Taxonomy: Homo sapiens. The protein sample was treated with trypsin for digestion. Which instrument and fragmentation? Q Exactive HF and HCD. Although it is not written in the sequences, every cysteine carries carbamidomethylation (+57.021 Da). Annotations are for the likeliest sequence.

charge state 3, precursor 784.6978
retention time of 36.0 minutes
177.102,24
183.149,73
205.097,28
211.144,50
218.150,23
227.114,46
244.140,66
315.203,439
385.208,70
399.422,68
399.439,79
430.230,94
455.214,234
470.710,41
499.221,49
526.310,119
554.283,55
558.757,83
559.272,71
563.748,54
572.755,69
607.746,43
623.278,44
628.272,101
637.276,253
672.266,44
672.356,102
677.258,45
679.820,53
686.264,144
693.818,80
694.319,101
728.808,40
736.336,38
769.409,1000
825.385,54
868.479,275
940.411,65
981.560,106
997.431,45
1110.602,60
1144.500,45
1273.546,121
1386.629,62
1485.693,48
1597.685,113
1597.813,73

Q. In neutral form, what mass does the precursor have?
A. It comes to 2351.072 Da, via (m/z − 1.00728) × 3.

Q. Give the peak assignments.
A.
- y2, 218.150
- y3, 315.203
- y4, 430.230
- y5, 559.272
- y6, 672.356
- y7, 769.409
- y7²⁺, 385.208
- y8, 868.479
- y9, 981.560
- y10, 1110.602
- b2, 244.140
- b5, 526.310
- b12²⁺, 686.264
- b2-NH3, 227.114
- b8-H3PO4, 825.385
- b9-H3PO4, 940.411
- b9-H3PO4²⁺, 470.710
- b10-H3PO4, 997.431
- b10-H3PO4²⁺, 499.221
- b11-H3PO4, 1144.500
- b11-H3PO4²⁺, 572.755
- b12-H3PO4, 1273.546
- b12-H3PO4²⁺, 637.276
- b12-H2O²⁺, 677.258
- b13-H3PO4, 1386.629
- b13-H3PO4²⁺, 693.818
- b14-H3PO4, 1485.693
- GF-CO internal, 177.102
- PI-CO internal, 183.149
- GF internal, 205.097
- PI internal, 211.144
- PIED internal, 455.214
- b13-H3PO4²⁺+i, 694.319

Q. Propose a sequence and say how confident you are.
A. SRGPKS[Phospho]DDDGFEIVPIEDPAK
P(correct): 99%

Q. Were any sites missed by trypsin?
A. 2 (after R2 and K5).

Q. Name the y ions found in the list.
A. y2, y3, y4, y5, y6, y7, y8, y9 and y10.

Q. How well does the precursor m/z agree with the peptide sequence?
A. Theoretical m/z = 784.6967, thus error = +1.4 ppm.

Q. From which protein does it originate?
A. pre-rRNA 2'-O-ribose RNA methyltransferase FTSJ3 (FTSJ3, Q8IY81), residues 639 to 659.